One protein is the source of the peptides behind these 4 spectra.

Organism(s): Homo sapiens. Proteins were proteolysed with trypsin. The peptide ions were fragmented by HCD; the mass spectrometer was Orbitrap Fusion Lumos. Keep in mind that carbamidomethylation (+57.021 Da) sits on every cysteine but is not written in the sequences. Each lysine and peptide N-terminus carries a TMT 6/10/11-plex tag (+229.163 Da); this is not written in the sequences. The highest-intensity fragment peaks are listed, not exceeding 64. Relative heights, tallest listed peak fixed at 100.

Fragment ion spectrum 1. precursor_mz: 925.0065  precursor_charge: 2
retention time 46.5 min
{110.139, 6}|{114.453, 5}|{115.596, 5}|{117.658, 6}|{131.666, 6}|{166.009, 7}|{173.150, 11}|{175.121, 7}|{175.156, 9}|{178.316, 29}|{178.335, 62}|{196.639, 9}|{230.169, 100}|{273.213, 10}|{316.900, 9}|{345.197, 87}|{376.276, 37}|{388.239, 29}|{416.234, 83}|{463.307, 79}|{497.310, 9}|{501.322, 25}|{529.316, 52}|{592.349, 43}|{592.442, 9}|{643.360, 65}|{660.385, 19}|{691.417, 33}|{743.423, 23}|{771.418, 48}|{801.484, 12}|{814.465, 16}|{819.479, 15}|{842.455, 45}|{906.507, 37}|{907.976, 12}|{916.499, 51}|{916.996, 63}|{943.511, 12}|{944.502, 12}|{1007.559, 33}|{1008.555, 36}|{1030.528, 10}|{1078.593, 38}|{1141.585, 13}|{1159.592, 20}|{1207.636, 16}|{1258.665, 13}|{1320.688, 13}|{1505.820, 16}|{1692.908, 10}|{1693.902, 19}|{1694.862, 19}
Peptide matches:
- DALNQATSQVESK [0.99]
Fragment ions: 230.169: intact tag, 345.197: b1, 376.276: y1, 388.239: a2, 416.234: b2, 463.307: y2, 501.322: a3, 529.316: b3, 592.349: y3, 643.360: b4, 691.417: y4, 743.423: a5, 771.418: b5, 814.465: a6, 819.479: y5, 842.455: b6, 906.507: y6, 916.499: precursor-NH3^2, 916.996: precursor-NH3^2 iso1, 943.511: b7, 1007.559: y7, 1008.555: y7 iso1, 1030.528: b8, 1078.593: y8, 1320.688: y10

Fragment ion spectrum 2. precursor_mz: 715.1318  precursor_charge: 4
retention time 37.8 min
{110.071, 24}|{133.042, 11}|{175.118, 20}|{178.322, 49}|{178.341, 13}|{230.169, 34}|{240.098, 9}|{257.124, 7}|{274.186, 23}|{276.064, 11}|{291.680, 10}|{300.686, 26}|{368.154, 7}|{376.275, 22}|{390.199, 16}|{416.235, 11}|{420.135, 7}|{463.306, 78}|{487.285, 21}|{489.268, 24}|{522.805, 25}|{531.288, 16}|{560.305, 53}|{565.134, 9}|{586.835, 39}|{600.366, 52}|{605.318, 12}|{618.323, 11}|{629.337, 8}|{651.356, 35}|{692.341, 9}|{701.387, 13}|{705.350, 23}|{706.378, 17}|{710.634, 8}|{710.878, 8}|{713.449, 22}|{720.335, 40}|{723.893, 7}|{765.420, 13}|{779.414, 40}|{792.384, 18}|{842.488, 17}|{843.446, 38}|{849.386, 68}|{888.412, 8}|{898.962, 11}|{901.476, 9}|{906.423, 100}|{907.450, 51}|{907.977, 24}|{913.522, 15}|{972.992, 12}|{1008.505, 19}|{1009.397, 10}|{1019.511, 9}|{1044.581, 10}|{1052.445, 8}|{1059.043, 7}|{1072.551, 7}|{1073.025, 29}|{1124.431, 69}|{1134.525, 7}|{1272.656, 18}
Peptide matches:
- ADAEKAQEQQQQMAELHSK [0.99]
Fragment ions: 110.071: immonium H, 230.169: intact tag, 257.124: QQ internal, 291.680: y3-H2O^2, 300.686: y3^2, 376.275: y1, 416.235: b2, 463.306: y2, 487.285: b5^2, 522.805: b6^2, 586.835: b7^2, 600.366: y3, 651.356: b8^2, 706.378: b9-H2O^2, 710.634: precursor-H2O^4, 710.878: precursor-NH3^4, 713.449: y4, 779.414: b10^2, 842.488: y5, 843.446: b11^2, 898.962: b12-NH3^2, 907.450: y13^2, 913.522: y6, 972.992: b13^2, 1008.505: b14^2, 1044.581: y7, 1073.025: b15^2
Looks chimeric with: CVACECDLGGSSSGAEVR, charge 3, m/z 714.99; its peaks: 175.118: y1, 274.186: y2, 489.268: b2, 531.288: y5, 560.305: b3, 705.350: y7, 720.335: b4, 792.384: y8, 906.423: y10, 1019.511: y11, 1124.431: b7

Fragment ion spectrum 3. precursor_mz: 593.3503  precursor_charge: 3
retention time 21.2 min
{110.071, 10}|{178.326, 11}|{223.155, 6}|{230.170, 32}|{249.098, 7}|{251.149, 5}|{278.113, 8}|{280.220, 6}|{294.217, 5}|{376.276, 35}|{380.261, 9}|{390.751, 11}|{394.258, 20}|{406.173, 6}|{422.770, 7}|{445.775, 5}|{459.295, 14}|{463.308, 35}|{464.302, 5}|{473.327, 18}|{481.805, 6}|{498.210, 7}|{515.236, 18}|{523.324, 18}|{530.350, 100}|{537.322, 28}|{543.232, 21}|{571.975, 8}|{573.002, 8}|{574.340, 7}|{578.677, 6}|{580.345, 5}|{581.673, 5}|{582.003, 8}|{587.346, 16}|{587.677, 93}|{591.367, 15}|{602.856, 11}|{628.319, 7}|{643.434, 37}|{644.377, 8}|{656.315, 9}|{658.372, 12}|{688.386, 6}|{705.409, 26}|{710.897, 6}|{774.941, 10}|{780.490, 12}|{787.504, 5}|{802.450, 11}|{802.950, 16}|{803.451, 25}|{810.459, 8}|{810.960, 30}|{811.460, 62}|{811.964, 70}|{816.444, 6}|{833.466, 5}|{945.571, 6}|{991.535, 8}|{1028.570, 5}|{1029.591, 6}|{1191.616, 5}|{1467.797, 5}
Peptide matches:
- KAEGTQNQSK [0.99]
Fragment ions: 223.155: y2-H2O^2, 230.170: intact tag, 294.217: b1^2, 376.276: y1, 394.258: b3^2, 422.770: b4^2, 463.308: y2, 537.322: b6^2, 574.340: y3-NH3, 587.346: precursor-H2O^3, 587.677: precursor-NH3^3, 591.367: y3, 658.372: b8^2, 688.386: y4-NH3, 705.409: y4, 787.504: b3, 816.444: y5-NH3, 833.466: y5, 945.571: b5, 991.535: y7, 1191.616: y9

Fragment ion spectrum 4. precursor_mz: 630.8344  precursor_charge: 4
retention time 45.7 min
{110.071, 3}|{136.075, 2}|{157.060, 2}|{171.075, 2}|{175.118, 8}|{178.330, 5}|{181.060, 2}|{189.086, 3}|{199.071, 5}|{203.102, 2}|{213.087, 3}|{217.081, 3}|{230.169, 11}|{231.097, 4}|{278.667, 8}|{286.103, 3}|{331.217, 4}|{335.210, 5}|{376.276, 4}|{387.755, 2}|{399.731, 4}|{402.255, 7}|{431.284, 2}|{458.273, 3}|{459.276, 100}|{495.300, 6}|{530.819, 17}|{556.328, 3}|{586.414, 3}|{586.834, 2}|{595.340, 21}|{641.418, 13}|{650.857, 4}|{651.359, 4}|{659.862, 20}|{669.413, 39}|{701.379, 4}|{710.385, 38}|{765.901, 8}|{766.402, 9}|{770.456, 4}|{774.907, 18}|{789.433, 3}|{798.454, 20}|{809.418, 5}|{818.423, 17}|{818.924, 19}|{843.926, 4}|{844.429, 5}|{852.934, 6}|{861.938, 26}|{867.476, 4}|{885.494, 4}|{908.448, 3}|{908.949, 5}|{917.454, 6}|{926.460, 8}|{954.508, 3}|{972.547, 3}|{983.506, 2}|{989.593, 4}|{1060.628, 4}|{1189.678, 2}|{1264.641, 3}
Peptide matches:
- TAGPLESSETEEASQLKER [0.99]
Fragment ions: 175.118: y1, 189.086: ES-CO internal, 199.071: ES-H2O internal, 203.102: ET-CO internal, 213.087: ET-H2O internal, 217.081: ES internal, 230.169: intact tag, 231.097: ET internal, 331.217: b1, 387.755: y4^2, 402.255: b2, 431.284: a3, 459.276: b3, 495.300: y6^2, 530.819: y7^2, 556.328: b4, 595.340: y8^2, 641.418: a5, 650.857: y9-H2O^2, 651.359: y9-H2O^2 iso1, 659.862: y9^2, 669.413: b5, 701.379: y10-H2O^2, 710.385: y10^2, 765.901: y11-H2O^2, 766.402: y11-H2O^2 iso1, 770.456: a6, 774.907: y11^2, 798.454: b6, 809.418: y12-H2O^2, 818.423: y12^2, 818.924: y12^2 iso1, 852.934: y13-H2O^2, 861.938: y13^2, 867.476: b7-H2O, 885.494: b7, 917.454: y14-H2O^2, 926.460: y14^2, 954.508: b8-H2O, 989.593: y6, 1060.628: y7, 1189.678: y8

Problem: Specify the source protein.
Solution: Ribosome-binding protein 1 (RRBP1, Q9P2E9).

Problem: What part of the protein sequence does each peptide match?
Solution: KAEGTQNQSK (201-210), DALNQATSQVESK (807-819), ADAEKAQEQQQQMAELHSK (903-921), TAGPLESSETEEASQLKER (1334-1352).

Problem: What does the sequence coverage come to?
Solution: 4% coverage, from 61 of 1410 residues.